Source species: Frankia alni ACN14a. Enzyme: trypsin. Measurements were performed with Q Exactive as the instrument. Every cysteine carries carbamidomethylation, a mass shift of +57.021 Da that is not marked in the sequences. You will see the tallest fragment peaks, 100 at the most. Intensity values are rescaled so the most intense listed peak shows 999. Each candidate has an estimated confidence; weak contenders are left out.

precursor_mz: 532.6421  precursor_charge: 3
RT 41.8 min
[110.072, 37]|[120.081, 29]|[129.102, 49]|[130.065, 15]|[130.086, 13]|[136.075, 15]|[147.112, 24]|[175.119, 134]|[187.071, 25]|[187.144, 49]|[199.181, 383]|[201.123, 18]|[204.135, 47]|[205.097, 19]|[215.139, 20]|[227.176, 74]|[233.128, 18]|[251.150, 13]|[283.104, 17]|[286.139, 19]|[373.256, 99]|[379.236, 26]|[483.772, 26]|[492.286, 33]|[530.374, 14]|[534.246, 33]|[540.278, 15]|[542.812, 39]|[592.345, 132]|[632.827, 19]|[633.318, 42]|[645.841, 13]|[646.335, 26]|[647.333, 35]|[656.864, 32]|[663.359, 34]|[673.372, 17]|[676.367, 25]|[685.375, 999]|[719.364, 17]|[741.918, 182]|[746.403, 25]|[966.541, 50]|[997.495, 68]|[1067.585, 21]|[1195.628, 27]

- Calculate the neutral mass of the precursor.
  First m/z − 1.00728, then × 3: 1594.904 Da.

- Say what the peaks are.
  175.119	y1 +R
373.256	y3 +VV
379.236	y6(2+) +RLD
492.286	y8(2+) +PE
542.812	y9(2+) +T
592.345	y10(2+) +V
656.864	y11(2+) +E
685.375	y12(2+) +G
741.918	y13(2+) +I
227.176	b2 +II
966.541	y8-NH3
483.772	y8-NH3(2+)
1067.585	y9-NH3
676.367	y12-H2O(2+)
199.181	a2
187.071	internal GE
201.123	internal VT
286.139	internal GEV

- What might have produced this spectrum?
  - IIGEVTPERLDVVR [firm]